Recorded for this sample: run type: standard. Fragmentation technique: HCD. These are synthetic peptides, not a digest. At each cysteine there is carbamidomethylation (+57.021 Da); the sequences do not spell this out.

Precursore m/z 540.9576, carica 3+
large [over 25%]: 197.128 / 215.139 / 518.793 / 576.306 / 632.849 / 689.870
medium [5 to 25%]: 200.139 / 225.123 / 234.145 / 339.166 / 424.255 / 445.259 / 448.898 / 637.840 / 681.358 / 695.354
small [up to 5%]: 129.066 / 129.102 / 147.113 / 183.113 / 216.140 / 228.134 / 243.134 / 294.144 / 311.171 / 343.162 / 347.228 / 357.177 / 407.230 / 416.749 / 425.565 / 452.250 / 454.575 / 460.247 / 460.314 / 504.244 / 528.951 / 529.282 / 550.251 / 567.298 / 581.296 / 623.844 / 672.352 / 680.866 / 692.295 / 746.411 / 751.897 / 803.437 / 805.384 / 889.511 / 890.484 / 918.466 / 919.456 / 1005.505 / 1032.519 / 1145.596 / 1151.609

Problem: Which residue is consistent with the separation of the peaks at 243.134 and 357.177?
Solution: For a gap of 114.043, the match is asparagine (N), with residue mass 114.043.

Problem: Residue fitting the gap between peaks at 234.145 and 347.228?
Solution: Peak-to-peak difference 113.083; matches leucine or isoleucine (L/I), residue mass 113.084.

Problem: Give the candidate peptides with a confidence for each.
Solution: EINIDFGTRDLISK [very high]

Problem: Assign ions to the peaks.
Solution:
129.102  y1-H2O
147.113  y1
200.139  internal IN-CO
215.139  a2
225.123  b2-H2O
228.134  internal IN
234.145  y2
243.134  b2
339.166  b3-H2O
343.162  internal NID
347.228  y3
357.177  b3
416.749  y7++
445.259  y8++
452.250  b4-H2O
460.247  y12+++
460.314  y4
518.793  y9++
567.298  y10-H2O++
576.306  y10++
623.844  y11-H2O++
632.849  y11++
680.866  y12-H2O++
681.358  y12-NH3++
689.870  y12++
746.411  y13++
889.511  y8
1151.609  y10